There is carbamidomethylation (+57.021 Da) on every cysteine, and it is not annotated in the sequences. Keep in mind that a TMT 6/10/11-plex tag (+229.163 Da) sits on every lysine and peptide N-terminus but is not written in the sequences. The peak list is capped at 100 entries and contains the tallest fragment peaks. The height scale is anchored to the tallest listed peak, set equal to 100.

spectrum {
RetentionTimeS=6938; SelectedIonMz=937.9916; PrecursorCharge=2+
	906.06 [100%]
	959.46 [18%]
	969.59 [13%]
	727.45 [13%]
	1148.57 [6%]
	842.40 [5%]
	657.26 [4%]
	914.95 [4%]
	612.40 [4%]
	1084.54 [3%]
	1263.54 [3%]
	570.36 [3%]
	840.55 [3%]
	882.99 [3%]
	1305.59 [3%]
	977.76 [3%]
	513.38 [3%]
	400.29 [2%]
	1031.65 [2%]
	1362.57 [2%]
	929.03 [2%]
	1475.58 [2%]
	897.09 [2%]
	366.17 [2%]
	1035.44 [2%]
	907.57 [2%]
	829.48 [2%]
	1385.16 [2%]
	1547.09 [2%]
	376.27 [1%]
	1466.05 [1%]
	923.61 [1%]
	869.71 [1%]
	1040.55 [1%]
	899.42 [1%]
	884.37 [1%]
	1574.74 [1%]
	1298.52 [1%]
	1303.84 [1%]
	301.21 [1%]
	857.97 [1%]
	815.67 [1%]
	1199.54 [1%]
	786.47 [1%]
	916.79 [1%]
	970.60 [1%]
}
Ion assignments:
969.59: b7
727.45: b5
1148.57: y10
612.40: b4
1263.54: y11
840.55: b6
513.38: b3
400.29: b2
1362.57: y12
929.03: precursor-H2O 2+
1475.58: y13
301.21: b1
970.60: b7 13C
Match: AVLVDLEPGTM(ox)DS(fo)VR, uncertain; or AVLVDLEPGT(fo)M(ox)DSVR, outside chance
Precursor neutral mass: 1873.969 Da

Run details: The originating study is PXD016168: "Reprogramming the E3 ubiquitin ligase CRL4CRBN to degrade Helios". Sample organism: Homo sapiens. Experimental condition: run type: fraction series; strain: Jurkat; material: cells; health: T-cell acute lymphoblastic leukemia cell line; time: 4 hours; tmt channels: vehicle (DMSO) x3, ALV1 1 µM, ALV2 1 µM; fraction: 4. Proteins were proteolysed with trypsin. How were the spectra acquired? On Orbitrap Fusion Lumos, using CID. MS2 resolution: low (0.5 m/z tolerance).